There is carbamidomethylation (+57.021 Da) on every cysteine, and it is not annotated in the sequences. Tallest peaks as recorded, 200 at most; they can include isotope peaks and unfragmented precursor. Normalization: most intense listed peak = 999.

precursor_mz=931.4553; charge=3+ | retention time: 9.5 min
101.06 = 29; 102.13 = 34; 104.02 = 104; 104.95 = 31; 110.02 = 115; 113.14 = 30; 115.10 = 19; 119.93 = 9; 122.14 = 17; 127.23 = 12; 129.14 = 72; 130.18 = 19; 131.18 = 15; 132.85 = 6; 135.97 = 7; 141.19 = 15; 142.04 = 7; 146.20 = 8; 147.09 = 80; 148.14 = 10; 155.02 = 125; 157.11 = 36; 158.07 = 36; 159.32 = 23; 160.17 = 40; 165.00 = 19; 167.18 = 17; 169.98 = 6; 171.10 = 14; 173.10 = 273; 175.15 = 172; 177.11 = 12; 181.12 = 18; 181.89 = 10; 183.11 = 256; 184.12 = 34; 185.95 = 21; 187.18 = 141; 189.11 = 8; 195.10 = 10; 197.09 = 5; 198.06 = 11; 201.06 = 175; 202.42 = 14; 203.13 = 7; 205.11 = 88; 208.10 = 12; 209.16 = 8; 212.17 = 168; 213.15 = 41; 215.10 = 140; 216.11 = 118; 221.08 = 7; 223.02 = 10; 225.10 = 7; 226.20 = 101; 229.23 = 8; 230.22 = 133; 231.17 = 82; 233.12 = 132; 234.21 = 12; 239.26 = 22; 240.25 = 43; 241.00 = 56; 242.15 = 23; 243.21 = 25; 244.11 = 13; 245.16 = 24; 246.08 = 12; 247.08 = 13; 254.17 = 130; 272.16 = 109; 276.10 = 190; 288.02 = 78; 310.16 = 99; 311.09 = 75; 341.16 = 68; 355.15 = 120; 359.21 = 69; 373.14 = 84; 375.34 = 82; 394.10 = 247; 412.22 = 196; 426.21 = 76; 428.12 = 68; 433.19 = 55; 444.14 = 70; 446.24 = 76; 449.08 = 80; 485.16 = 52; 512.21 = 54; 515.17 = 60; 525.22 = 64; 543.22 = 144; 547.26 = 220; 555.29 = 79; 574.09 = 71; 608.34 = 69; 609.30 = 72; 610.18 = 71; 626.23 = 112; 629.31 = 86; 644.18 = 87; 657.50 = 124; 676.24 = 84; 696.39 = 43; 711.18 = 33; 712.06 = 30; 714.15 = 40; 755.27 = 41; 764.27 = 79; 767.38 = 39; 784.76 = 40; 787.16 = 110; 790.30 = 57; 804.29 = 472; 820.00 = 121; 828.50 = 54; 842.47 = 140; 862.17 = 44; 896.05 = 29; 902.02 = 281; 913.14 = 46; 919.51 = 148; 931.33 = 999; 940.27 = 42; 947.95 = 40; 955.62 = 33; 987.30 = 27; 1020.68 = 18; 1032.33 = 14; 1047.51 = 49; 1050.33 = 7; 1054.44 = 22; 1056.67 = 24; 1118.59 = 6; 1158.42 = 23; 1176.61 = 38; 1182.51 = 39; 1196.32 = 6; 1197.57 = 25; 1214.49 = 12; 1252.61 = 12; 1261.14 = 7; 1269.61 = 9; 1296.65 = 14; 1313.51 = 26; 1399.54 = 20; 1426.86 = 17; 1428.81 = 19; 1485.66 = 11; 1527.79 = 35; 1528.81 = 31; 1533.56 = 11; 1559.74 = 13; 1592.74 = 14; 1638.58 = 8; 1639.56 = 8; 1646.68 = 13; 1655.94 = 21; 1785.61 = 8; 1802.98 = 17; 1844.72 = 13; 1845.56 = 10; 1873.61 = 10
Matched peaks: 102.13 (a1), 104.02 (Imm-M), 110.02 (Imm-H), 157.11 (y1-H2O), 158.07 (y1-NH3), 173.10 (a2), 175.15 (y1), 183.11 (b2-H2O), 201.06 (b2), 254.17 (b3-H2O), 272.16 (b3), 288.02 (y2), 375.34 (y3), 412.22 (b5-H2O), 446.24 (y4), 543.22 (b6-H2O), 547.26 (y5), 644.18 (b7-H2O), 657.50 (y11++), 676.24 (y6), 714.15 (y12++), 764.27 (y13++), 804.29 (y7), 828.50 (y14++), 902.02 (y15++), 919.51 (y8), 1047.51 (y9), 1176.61 (y10), 1182.51 (y20++), 1313.51 (y11), 1426.86 (y12), 1527.79 (y13), 1528.81 (y13 13C), 1655.94 (y14), 1802.98 (y15)
Peptide candidates:
1. EAAGTMTLSQFQTLHEKDQETASLR | high, 99%
Chemical formula: C117H190N34O43S
Monoisotopic mass: 2791.3447 Da
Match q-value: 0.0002
Neutral mass: 2791.344 Da
Order taken from the database: E1-A2, G4-T5, M6-Q10

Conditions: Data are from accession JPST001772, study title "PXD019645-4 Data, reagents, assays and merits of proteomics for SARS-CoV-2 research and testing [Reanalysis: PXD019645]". The protease here was trypsin. Mass spectrometer used: Orbitrap Fusion Lumos. The fragment scans are low resolution (about ±0.5 m/z).